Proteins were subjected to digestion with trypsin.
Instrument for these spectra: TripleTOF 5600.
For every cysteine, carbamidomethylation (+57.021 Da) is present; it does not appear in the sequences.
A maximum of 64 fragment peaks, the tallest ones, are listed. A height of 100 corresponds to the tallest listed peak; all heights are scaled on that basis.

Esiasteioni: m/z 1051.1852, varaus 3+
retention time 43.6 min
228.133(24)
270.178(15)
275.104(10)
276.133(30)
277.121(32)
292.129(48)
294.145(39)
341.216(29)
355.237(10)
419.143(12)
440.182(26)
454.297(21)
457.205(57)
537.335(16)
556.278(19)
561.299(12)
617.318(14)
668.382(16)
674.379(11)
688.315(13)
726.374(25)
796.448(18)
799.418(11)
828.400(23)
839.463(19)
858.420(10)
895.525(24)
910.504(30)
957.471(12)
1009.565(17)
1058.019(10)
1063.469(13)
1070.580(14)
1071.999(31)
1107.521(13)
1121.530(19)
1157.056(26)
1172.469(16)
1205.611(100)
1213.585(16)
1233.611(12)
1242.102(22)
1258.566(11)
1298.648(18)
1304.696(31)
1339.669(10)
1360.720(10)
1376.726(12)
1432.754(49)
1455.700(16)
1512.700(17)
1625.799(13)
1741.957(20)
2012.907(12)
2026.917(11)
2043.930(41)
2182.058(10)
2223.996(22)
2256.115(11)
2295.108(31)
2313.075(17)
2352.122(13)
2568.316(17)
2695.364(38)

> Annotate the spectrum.
- 294.145: y2 +QF
- 457.205: y3 +Y
- 556.278: y4 +V
- 726.374: y6 +GL
- 839.463: y7 +L
- 910.504: y8 +A
- 1009.565: y9 +V
- 228.133: b2 +IN
- 341.216: b3 +L
- 454.297: b4 +L
- 1455.700: b13
- 1512.700: b14 +G
- 1625.799: b15 +I
- 2043.930: b19
- 1071.999: b20++ +V
- 1121.530: b21++ +V
- 2313.075: b22 +A
- 1157.056: b22++
- 1213.585: b23++ +L
- 1242.102: b24++ +G
- 1298.648: b25++ +L
- 2695.364: b26 +V
- 276.133: y2-H2O
- 277.121: y2-NH3
- 440.182: y3-NH3
- 2026.917: b19-NH3
- 1063.469: b20-NH3++
- 2223.996: b21-H2O
- 2295.108: b22-H2O
- 1233.611: b24-NH3++
- 1339.669: b26-NH3++
- 270.178: VVA internal
- 292.129: YQ internal
- 355.237: ALGL internal
- 419.143: STDD internal

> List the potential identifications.
INLLDDNSFTHNAGISTDDVVALGLVYQF (high)

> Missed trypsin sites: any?
No missed sites.

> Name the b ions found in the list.
b2, b3, b4, b13, b14, b15, b19, b20, b21, b22, b23, b24, b25 and b26.

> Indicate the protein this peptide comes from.
OmpK36 (ompK36, A0A2I6SEJ7), residues 342 to 370.